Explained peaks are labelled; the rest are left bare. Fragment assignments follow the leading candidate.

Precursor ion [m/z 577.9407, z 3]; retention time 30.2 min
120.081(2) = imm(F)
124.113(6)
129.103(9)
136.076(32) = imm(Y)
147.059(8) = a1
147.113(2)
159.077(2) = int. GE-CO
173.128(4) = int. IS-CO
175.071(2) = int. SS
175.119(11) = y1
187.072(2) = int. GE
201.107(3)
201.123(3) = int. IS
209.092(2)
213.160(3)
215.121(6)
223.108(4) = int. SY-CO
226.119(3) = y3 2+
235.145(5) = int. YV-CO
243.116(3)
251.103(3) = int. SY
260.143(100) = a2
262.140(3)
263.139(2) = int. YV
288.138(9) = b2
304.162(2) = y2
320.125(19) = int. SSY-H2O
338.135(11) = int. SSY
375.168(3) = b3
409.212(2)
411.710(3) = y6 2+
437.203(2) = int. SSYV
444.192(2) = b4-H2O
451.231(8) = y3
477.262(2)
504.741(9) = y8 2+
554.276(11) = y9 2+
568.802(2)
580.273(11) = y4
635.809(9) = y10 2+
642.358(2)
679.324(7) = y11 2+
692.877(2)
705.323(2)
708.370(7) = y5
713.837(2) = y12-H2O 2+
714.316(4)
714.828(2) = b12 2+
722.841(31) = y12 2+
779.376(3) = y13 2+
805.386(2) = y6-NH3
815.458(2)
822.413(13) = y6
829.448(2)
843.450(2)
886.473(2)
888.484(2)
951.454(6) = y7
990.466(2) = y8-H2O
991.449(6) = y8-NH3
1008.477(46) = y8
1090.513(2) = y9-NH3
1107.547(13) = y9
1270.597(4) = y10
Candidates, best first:
- [Carbamyl]-MISSYVGENKEFER - high, 85%
- another sequence or form - very low, 15%
Elemental formula: C74H114N20O26S
Calculated mass: 1730.7934 Da
Cleavages seen: 13 of 13
Neutral mass: 1730.800 Da

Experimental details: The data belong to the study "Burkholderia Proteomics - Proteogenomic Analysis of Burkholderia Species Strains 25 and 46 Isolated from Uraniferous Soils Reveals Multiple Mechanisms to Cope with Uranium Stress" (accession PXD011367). Source organism: Burkholderia sp. H5.7(2011). Sample details: strain: SRS-46; genome: SAMN08567954; material: cells; treatment: untreated (no uranium); dose: 0 µM uranium; time: 1 day; medium: 4 M medium with 0.04% yeast extract. The peptides result from digestion with trypsin. Recorded on Q Exactive.